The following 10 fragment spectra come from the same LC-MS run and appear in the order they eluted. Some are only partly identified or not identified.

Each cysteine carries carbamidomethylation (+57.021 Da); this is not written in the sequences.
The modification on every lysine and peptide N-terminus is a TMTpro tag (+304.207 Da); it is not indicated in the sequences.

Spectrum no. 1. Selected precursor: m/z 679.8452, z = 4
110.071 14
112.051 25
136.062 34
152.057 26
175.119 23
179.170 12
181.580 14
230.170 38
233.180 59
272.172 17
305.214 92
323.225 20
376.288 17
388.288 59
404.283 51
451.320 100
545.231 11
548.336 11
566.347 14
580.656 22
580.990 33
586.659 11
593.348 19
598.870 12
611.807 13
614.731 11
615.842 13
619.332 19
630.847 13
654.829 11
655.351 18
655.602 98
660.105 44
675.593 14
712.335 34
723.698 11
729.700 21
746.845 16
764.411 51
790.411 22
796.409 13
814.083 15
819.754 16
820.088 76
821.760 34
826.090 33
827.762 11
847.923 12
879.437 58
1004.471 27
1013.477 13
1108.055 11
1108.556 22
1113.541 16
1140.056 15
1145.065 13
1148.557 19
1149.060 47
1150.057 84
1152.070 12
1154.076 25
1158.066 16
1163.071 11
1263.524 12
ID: VSGTDDGERSDS[Phospho]KQDK
Chance of being right: 95%
Monoisotopic mass: 2715.3534 Da | Precursor error: -0.6 ppm | Bonds covered: 8 of 15 | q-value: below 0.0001
Annotation:
110.071 14 ?
112.051 25 ?
136.062 34 ?
152.057 26 ?
175.119 23 ?
179.170 12 ?
181.580 14 ?
230.170 38 ?
233.180 59 ?
272.172 17 ?
305.214 92 cleaved tag
323.225 20 ?
376.288 17 a1
388.288 59 ?
404.283 51 b1
451.320 100 y1
545.231 11 ?
548.336 11 b3
566.347 14 y2
580.656 22 ?
580.990 33 ?
586.659 11 ?
593.348 19 ?
598.870 12 ?
611.807 13 ?
614.731 11 ?
615.842 13 ?
619.332 19 ?
630.847 13 ?
654.829 11 ?
655.351 18 precursor-H3PO4^4
655.602 98 ?
660.105 44 ?
675.593 14 precursor-NH3^4
712.335 34 b11^2
723.698 11 ?
729.700 21 ?
746.845 16 b12-H3PO4^2
764.411 51 b5
790.411 22 ?
796.409 13 ?
814.083 15 ?
819.754 16 ?
820.088 76 ?
821.760 34 ?
826.090 33 ?
827.762 11 ?
847.923 12 ?
879.437 58 b6
1004.471 27 ?
1013.477 13 ?
1108.055 11 y15-H3PO4^2
1108.556 22 y15-H3PO4^2 13C
1113.541 16 y14^2
1140.056 15 ?
1145.065 13 ?
1148.557 19 ?
1149.060 47 ?
1150.057 84 ?
1152.070 12 ?
1154.076 25 ?
1158.066 16 ?
1163.071 11 ?
1263.524 12 ?

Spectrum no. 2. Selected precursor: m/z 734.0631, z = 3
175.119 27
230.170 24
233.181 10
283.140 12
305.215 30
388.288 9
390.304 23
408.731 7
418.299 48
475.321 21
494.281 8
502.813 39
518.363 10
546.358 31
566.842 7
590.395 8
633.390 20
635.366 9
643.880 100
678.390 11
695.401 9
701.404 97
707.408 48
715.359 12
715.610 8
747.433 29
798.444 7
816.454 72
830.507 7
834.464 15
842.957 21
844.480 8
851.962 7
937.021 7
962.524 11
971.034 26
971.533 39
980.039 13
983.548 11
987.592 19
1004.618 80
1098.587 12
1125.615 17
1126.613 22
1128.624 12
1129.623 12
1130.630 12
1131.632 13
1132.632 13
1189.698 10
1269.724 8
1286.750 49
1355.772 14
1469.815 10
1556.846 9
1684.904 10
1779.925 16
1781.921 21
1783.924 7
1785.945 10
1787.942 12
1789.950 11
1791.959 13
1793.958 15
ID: LGASNS[Phospho]PGQPNSVKR
Chance of being right: 99%
Monoisotopic mass: 2199.1658 Da | Precursor error: +0.7 ppm | Bonds covered: 10 of 14 | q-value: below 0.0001
Annotation:
175.119 27 y1
230.170 24 ?
233.181 10 ?
283.140 12 internal PGQ
305.215 30 cleaved tag
388.288 9 ?
390.304 23 a1
408.731 7 ?
418.299 48 b1
475.321 21 b2
494.281 8 ?
502.813 39 y6^2
518.363 10 a3
546.358 31 b3
566.842 7 y7^2
590.395 8 y2-NH3
633.390 20 b4
635.366 9 y9-NH3^2
643.880 100 y9^2
678.390 11 y10-H3PO4^2
695.401 9 ?
701.404 97 precursor-H3PO4^3
707.408 48 ?
715.359 12 ?
715.610 8 ?
747.433 29 b5
798.444 7 ?
816.454 72 b6-H3PO4
830.507 7 internal PNSVK
834.464 15 ?
842.957 21 y14-H3PO4^2
844.480 8 ?
851.962 7 ?
937.021 7 ?
962.524 11 ?
971.034 26 ?
971.533 39 ?
980.039 13 ?
983.548 11 ?
987.592 19 y6-NH3
1004.618 80 y6
1098.587 12 b9-H3PO4
1125.615 17 ?
1126.613 22 ?
1128.624 12 ?
1129.623 12 ?
1130.630 12 ?
1131.632 13 ?
1132.632 13 ?
1189.698 10 y8
1269.724 8 y9-NH3
1286.750 49 y9
1355.772 14 y10-H3PO4
1469.815 10 y11-H3PO4
1556.846 9 y12-H3PO4
1684.904 10 y14-H3PO4
1779.925 16 ?
1781.921 21 ?
1783.924 7 ?
1785.945 10 ?
1787.942 12 ?
1789.950 11 ?
1791.959 13 ?
1793.958 15 ?

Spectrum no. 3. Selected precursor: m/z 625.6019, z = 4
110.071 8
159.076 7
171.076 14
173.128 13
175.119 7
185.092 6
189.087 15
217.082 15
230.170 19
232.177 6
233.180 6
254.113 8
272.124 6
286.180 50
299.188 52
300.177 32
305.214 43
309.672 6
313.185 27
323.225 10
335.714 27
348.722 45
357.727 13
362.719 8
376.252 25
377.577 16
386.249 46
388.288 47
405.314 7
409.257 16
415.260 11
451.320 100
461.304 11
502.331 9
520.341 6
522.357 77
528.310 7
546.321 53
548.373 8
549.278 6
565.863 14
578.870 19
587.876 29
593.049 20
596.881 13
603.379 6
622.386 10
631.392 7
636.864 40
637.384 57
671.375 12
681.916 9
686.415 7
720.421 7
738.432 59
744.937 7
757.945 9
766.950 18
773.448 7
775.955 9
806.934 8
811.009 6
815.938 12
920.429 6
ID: ATS[Phospho]PVKSTTSITDAK
Chance of being right: 85%
Close rivals: AT[Phospho]SPVKSTTSITDAK [15%]
Monoisotopic mass: 2498.3815 Da | Precursor error: -1.2 ppm | Bonds covered: 6 of 14 | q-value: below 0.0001
Annotation under the best match:
110.071 8 ?
159.076 7 ?
171.076 14 ?
173.128 13 ?
175.119 7 ?
185.092 6 ?
189.087 15 ?
217.082 15 ?
230.170 19 ?
232.177 6 ?
233.180 6 ?
254.113 8 ?
272.124 6 ?
286.180 50 ?
299.188 52 ?
300.177 32 ?
305.214 43 cleaved tag
309.672 6 ?
313.185 27 ?
323.225 10 ?
335.714 27 ?
348.722 45 ?
357.727 13 ?
362.719 8 ?
376.252 25 b1
377.577 16 ?
386.249 46 ?
388.288 47 ?
405.314 7 ?
409.257 16 ?
415.260 11 ?
451.320 100 y1
461.304 11 ?
502.331 9 ?
520.341 6 ?
522.357 77 y2
528.310 7 ?
546.321 53 b3-H3PO4
548.373 8 ?
549.278 6 ?
565.863 14 ?
578.870 19 ?
587.876 29 b6-H3PO4^2
593.049 20 ?
596.881 13 ?
603.379 6 ?
622.386 10 ?
631.392 7 b7-H3PO4^2
636.864 40 b6^2
637.384 57 y3
671.375 12 b7-H2O^2
681.916 9 b8-H3PO4^2
686.415 7 ?
720.421 7 y4-H2O
738.432 59 y4
744.937 7 ?
757.945 9 ?
766.950 18 ?
773.448 7 ?
775.955 9 b10-H3PO4^2
806.934 8 ?
811.009 6 ?
815.938 12 b10-H2O^2
920.429 6 ?

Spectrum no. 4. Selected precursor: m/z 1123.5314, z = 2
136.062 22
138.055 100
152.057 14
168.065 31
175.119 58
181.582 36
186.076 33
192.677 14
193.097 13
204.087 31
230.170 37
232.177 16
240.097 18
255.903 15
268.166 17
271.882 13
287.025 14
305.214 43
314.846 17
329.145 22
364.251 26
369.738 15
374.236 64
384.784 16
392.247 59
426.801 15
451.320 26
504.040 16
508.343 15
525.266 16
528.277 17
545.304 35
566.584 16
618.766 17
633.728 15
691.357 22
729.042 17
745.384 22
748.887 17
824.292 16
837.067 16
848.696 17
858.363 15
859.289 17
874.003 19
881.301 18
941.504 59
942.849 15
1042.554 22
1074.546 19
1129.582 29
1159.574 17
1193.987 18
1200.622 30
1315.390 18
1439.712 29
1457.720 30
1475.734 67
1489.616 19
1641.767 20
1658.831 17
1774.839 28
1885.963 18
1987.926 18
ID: S[Phospho]PSDSSTASTPVAEQIER
Chance of being right: 45%
Close rivals: SPSDS[Phospho]STASTPVAEQIER [30%]; SPS[Phospho]DSSTASTPVAEQIER [15%]
Annotation under the best match:
136.062 22 ?
138.055 100 ?
152.057 14 ?
168.065 31 ?
175.119 58 y1
181.582 36 ?
186.076 33 ?
192.677 14 ?
193.097 13 ?
204.087 31 ?
230.170 37 ?
232.177 16 ?
240.097 18 ?
255.903 15 ?
268.166 17 internal PVA
271.882 13 ?
287.025 14 ?
305.214 43 cleaved tag
314.846 17 ?
329.145 22 internal AEQ
364.251 26 ?
369.738 15 ?
374.236 64 ?
384.784 16 ?
392.247 59 ?
426.801 15 ?
451.320 26 ?
504.040 16 ?
508.343 15 ?
525.266 16 internal PVAEQ
528.277 17 y4-NH3
545.304 35 y4
566.584 16 ?
618.766 17 ?
633.728 15 ?
691.357 22 ?
729.042 17 ?
745.384 22 y6
748.887 17 ?
824.292 16 ?
837.067 16 ?
848.696 17 ?
858.363 15 b5
859.289 17 ?
874.003 19 ?
881.301 18 ?
941.504 59 y8
942.849 15 ?
1042.554 22 y9
1074.546 19 precursor-H3PO4^2
1129.582 29 y10
1159.574 17 ?
1193.987 18 ?
1200.622 30 y11
1315.390 18 ?
1439.712 29 ?
1457.720 30 y14-H2O
1475.734 67 y14
1489.616 19 ?
1641.767 20 ?
1658.831 17 ?
1774.839 28 y17
1885.963 18 ?
1987.926 18 ?

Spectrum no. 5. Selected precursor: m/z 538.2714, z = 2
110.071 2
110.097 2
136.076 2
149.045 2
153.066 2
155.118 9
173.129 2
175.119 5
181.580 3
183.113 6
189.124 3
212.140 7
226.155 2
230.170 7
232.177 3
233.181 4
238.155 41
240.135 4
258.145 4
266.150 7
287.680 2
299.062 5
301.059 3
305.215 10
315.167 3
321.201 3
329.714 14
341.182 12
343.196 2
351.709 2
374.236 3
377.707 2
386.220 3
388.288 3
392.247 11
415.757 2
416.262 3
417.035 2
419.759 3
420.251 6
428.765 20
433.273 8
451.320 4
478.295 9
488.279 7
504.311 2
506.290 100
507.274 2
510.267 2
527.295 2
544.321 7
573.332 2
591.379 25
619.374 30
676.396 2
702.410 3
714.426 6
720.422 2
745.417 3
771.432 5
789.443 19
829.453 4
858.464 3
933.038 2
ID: SNITS[Phospho]LG
Chance of being right: 80%
Close rivals: SNLTS[Phospho]LG [10%]; SNIT[Phospho]SLG [5%]
Annotation under the best match:
110.071 2 ?
110.097 2 ?
136.076 2 ?
149.045 2 ?
153.066 2 ?
155.118 9 ?
173.129 2 ?
175.119 5 ?
181.580 3 ?
183.113 6 ?
189.124 3 y2
212.140 7 ?
226.155 2 ?
230.170 7 ?
232.177 3 ?
233.181 4 ?
238.155 41 ?
240.135 4 ?
258.145 4 y3-H3PO4
266.150 7 ?
287.680 2 ?
299.062 5 ?
301.059 3 ?
305.215 10 cleaved tag
315.167 3 ?
321.201 3 ?
329.714 14 ?
341.182 12 ?
343.196 2 ?
351.709 2 ?
374.236 3 ?
377.707 2 ?
386.220 3 ?
388.288 3 ?
392.247 11 b1
415.757 2 ?
416.262 3 ?
417.035 2 ?
419.759 3 ?
420.251 6 ?
428.765 20 ?
433.273 8 ?
451.320 4 ?
478.295 9 a2
488.279 7 b2-H2O
504.311 2 ?
506.290 100 b2
507.274 2 ?
510.267 2 ?
527.295 2 ?
544.321 7 ?
573.332 2 ?
591.379 25 a3
619.374 30 b3
676.396 2 ?
702.410 3 b4-H2O
714.426 6 ?
720.422 2 b4
745.417 3 ?
771.432 5 ?
789.443 19 b5-H3PO4
829.453 4 ?
858.464 3 ?
933.038 2 ?

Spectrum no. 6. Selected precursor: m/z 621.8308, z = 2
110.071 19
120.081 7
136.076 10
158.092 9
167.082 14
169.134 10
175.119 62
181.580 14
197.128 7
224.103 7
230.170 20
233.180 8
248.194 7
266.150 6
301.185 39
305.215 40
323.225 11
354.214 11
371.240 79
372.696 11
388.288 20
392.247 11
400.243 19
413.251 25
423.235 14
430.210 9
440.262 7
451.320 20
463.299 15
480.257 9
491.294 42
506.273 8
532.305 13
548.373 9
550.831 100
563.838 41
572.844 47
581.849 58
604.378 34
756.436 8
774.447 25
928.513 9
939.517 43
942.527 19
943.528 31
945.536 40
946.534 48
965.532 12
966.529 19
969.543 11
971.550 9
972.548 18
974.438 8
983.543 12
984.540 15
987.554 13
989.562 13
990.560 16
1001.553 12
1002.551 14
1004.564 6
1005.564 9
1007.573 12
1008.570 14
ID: WLTS[Phospho]PVR
Chance of being right: 98%
Monoisotopic mass: 1241.6494 Da | Precursor error: -1.9 ppm | Bonds covered: 4 of 6 | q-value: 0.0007
Annotation:
110.071 19 ?
120.081 7 ?
136.076 10 ?
158.092 9 y1-NH3
167.082 14 ?
169.134 10 ?
175.119 62 y1
181.580 14 ?
197.128 7 ?
224.103 7 ?
230.170 20 ?
233.180 8 ?
248.194 7 ?
266.150 6 ?
301.185 39 ?
305.215 40 cleaved tag
323.225 11 ?
354.214 11 y3-NH3
371.240 79 y3
372.696 11 ?
388.288 20 ?
392.247 11 ?
400.243 19 ?
413.251 25 ?
423.235 14 ?
430.210 9 ?
440.262 7 y4-H3PO4
451.320 20 ?
463.299 15 a1
480.257 9 ?
491.294 42 b1
506.273 8 ?
532.305 13 ?
548.373 9 ?
550.831 100 ?
563.838 41 ?
572.844 47 precursor-H3PO4^2
581.849 58 ?
604.378 34 b2
756.436 8 ?
774.447 25 b4-H3PO4
928.513 9 ?
939.517 43 ?
942.527 19 ?
943.528 31 ?
945.536 40 ?
946.534 48 ?
965.532 12 ?
966.529 19 ?
969.543 11 ?
971.550 9 ?
972.548 18 ?
974.438 8 ?
983.543 12 ?
984.540 15 ?
987.554 13 ?
989.562 13 ?
990.560 16 ?
1001.553 12 ?
1002.551 14 ?
1004.564 6 ?
1005.564 9 ?
1007.573 12 ?
1008.570 14 ?

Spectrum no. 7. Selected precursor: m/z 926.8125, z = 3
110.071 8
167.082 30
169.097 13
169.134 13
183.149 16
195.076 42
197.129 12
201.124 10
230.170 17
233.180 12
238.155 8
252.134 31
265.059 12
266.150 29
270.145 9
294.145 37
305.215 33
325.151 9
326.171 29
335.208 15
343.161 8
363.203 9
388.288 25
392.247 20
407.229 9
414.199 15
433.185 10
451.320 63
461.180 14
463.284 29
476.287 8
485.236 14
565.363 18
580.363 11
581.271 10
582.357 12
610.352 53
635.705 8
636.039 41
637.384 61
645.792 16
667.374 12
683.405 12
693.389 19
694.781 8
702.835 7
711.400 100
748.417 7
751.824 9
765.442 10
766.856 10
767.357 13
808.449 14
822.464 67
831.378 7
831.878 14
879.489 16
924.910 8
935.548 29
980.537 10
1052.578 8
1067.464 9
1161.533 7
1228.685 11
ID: SAFTPATATGSSPS[Phospho]PVLGQGEK
Chance of being right: 35%
Close rivals: SAFTPATATGSS[Phospho]PSPVLGQGEK [35%]; SAFTPATAT[Phospho]GSSPSPVLGQGEK [15%]; SAFTPATATGS[Phospho]SPSPVLGQGEK [10%]
Annotation under the best match:
110.071 8 ?
167.082 30 ?
169.097 13 internal PA
169.134 13 internal PV-CO
183.149 16 ?
195.076 42 ?
197.129 12 internal PV
201.124 10 ?
230.170 17 ?
233.180 12 ?
238.155 8 ?
252.134 31 internal TPA-H2O
265.059 12 internal PS[Phospho]
266.150 29 ?
270.145 9 internal TPA
294.145 37 ?
305.215 33 cleaved tag
325.151 9 ?
326.171 29 ?
335.208 15 ?
343.161 8 ?
363.203 9 ?
388.288 25 ?
392.247 20 b1
407.229 9 ?
414.199 15 ?
433.185 10 ?
451.320 63 y1
461.180 14 internal PS[Phospho]PV
463.284 29 b2
476.287 8 ?
485.236 14 ?
565.363 18 ?
580.363 11 y2
581.271 10 ?
582.357 12 a3
610.352 53 b3
635.705 8 ?
636.039 41 ?
637.384 61 y3
645.792 16 ?
667.374 12 ?
683.405 12 a4
693.389 19 b4-H2O
694.781 8 ?
702.835 7 ?
711.400 100 b4
748.417 7 y4-NH3
751.824 9 ?
765.442 10 y4
766.856 10 ?
767.357 13 ?
808.449 14 b5
822.464 67 y5
831.378 7 ?
831.878 14 ?
879.489 16 b6
924.910 8 ?
935.548 29 y6
980.537 10 b7
1052.578 8 ?
1067.464 9 ?
1161.533 7 ?
1228.685 11 ?

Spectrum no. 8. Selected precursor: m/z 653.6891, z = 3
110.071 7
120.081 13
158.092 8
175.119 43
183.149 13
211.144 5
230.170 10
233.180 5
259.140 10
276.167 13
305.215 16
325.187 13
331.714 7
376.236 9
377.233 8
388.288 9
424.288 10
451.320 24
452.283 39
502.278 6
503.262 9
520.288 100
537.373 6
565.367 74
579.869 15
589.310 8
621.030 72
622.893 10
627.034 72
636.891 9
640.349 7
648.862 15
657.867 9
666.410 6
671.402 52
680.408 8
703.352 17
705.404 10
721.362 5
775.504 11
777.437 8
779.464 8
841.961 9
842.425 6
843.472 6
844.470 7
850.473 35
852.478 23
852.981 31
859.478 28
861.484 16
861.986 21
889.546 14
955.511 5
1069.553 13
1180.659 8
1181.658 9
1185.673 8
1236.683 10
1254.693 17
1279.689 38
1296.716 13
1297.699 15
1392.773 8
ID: FLPLNIRNS[Phospho]PFTR
Chance of being right: 99%
Monoisotopic mass: 1958.0464 Da | Precursor error: -0.5 ppm | Bonds covered: 9 of 12
Annotation:
110.071 7 ?
120.081 13 immonium F
158.092 8 y1-NH3
175.119 43 y1
183.149 13 internal LP-CO
211.144 5 internal LP
230.170 10 ?
233.180 5 ?
259.140 10 y2-NH3
276.167 13 y2
305.215 16 cleaved tag
325.187 13 internal PLN
331.714 7 ?
376.236 9 ?
377.233 8 ?
388.288 9 ?
424.288 10 a1
451.320 24 ?
452.283 39 b1
502.278 6 y4-H2O
503.262 9 y4-NH3
520.288 100 y4
537.373 6 a2
565.367 74 b2
579.869 15 b7^2
589.310 8 y5-H3PO4
621.030 72 precursor-H3PO4^3
622.893 10 ?
627.034 72 ?
636.891 9 b8^2
640.349 7 ?
648.862 15 y11-H3PO4^2
657.867 9 ?
666.410 6 ?
671.402 52 b9-H3PO4^2
680.408 8 ?
703.352 17 y6-H3PO4
705.404 10 y12-H3PO4^2
721.362 5 ?
775.504 11 b4
777.437 8 ?
779.464 8 ?
841.961 9 ?
842.425 6 ?
843.472 6 ?
844.470 7 ?
850.473 35 ?
852.478 23 ?
852.981 31 ?
859.478 28 ?
861.484 16 ?
861.986 21 ?
889.546 14 b5
955.511 5 ?
1069.553 13 ?
1180.659 8 ?
1181.658 9 ?
1185.673 8 ?
1236.683 10 ?
1254.693 17 ?
1279.689 38 ?
1296.716 13 y11-H3PO4
1297.699 15 ?
1392.773 8 ?

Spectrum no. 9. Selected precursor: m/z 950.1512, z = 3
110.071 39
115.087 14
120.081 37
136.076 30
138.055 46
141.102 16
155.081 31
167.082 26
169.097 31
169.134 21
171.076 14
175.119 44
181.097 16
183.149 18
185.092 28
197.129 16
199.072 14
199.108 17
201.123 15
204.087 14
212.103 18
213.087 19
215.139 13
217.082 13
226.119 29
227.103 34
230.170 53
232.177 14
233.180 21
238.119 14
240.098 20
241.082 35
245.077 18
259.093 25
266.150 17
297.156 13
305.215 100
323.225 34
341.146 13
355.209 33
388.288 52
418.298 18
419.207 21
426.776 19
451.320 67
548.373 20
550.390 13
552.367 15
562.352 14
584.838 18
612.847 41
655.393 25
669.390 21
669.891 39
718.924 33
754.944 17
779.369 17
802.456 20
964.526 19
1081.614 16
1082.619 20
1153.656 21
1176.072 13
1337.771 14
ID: KDEWGLVAPIS[Phospho]PGPLT[Phospho]PM[Oxidation]R
Chance of being right: 90%
Monoisotopic mass: 2847.4293 Da | Precursor error: +0.9 ppm | Bonds covered: 6 of 18 | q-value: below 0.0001
Annotation:
110.071 39 ?
115.087 14 ?
120.081 37 ?
136.076 30 ?
138.055 46 ?
141.102 16 ?
155.081 31 ?
167.082 26 ?
169.097 31 ?
169.134 21 ?
171.076 14 ?
175.119 44 y1
181.097 16 ?
183.149 18 ?
185.092 28 ?
197.129 16 ?
199.072 14 ?
199.108 17 ?
201.123 15 ?
204.087 14 ?
212.103 18 ?
213.087 19 ?
215.139 13 ?
217.082 13 ?
226.119 29 ?
227.103 34 ?
230.170 53 ?
232.177 14 ?
233.180 21 ?
238.119 14 ?
240.098 20 ?
241.082 35 ?
245.077 18 ?
259.093 25 ?
266.150 17 ?
297.156 13 ?
305.215 100 cleaved tag
323.225 34 ?
341.146 13 ?
355.209 33 y3-CH4SO
388.288 52 ?
418.298 18 ?
419.207 21 y3
426.776 19 b2^2
451.320 67 ?
548.373 20 ?
550.390 13 ?
552.367 15 ?
562.352 14 ?
584.838 18 ?
612.847 41 b5^2
655.393 25 ?
669.390 21 b6^2
669.891 39 ?
718.924 33 b7^2
754.944 17 ?
779.369 17 ?
802.456 20 ?
964.526 19 ?
1081.614 16 ?
1082.619 20 ?
1153.656 21 ?
1176.072 13 ?
1337.771 14 b6

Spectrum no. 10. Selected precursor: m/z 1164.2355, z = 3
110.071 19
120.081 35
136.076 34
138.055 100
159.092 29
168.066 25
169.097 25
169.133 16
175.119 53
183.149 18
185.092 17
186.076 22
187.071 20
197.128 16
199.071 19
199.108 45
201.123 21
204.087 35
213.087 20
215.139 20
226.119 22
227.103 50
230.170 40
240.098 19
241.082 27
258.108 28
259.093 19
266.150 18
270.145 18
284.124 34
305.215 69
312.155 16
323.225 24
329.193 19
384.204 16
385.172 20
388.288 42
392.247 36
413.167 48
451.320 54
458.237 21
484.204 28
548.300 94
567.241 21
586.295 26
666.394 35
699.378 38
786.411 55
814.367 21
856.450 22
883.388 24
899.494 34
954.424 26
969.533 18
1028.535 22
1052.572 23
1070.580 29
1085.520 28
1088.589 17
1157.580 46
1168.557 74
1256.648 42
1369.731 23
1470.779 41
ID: SSS[Phospho]PASALTPEGEATSVTLVEELSLQEAM[Oxidation]R
Chance of being right: 50%
Close rivals: SS[Phospho]SPASALTPEGEATSVTLVEELSLQEAM[Oxidation]R [10%]; something unlisted [40%]
Annotation under the best match:
110.071 19 ?
120.081 35 ?
136.076 34 ?
138.055 100 ?
159.092 29 ?
168.066 25 ?
169.097 25 ?
169.133 16 ?
175.119 53 y1
183.149 18 ?
185.092 17 ?
186.076 22 ?
187.071 20 ?
197.128 16 ?
199.071 19 ?
199.108 45 ?
201.123 21 ?
204.087 35 ?
213.087 20 ?
215.139 20 ?
226.119 22 ?
227.103 50 ?
230.170 40 ?
240.098 19 ?
241.082 27 ?
258.108 28 ?
259.093 19 ?
266.150 18 ?
270.145 18 ?
284.124 34 ?
305.215 69 cleaved tag
312.155 16 ?
323.225 24 ?
329.193 19 y3-CH4SO
384.204 16 ?
385.172 20 ?
388.288 42 ?
392.247 36 b1
413.167 48 ?
451.320 54 ?
458.237 21 y4-CH4SO
484.204 28 ?
548.300 94 b3-H3PO4
567.241 21 ?
586.295 26 y5-CH4SO
666.394 35 ?
699.378 38 y6-CH4SO
786.411 55 y7-CH4SO
814.367 21 b5
856.450 22 ?
883.388 24 b6-H2O
899.494 34 y8-CH4SO
954.424 26 b7-H2O
969.533 18 ?
1028.535 22 y9-CH4SO
1052.572 23 ?
1070.580 29 ?
1085.520 28 b8
1088.589 17 b9-H3PO4
1157.580 46 y10-CH4SO
1168.557 74 b9-H2O
1256.648 42 y11-CH4SO
1369.731 23 y12-CH4SO
1470.779 41 y13-CH4SO

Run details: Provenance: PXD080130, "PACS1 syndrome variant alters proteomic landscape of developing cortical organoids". The biological source of the sample is Homo sapiens. Organoids were sonicated and digested with trypsin on S-Traps, then labelled in five TMTpro 16-plexes with a pooled reference channel. Peptides were split for high-pH reverse-phase fractionation (8 fractions) and Fe-NTA phosphopeptide enrichment (5 fractions), then analysed on an Orbitrap Fusion Lumos. Sample details: material: cortical organoids. Proteins were cut into peptides with trypsin. Instrument: Orbitrap Fusion Lumos, HCD.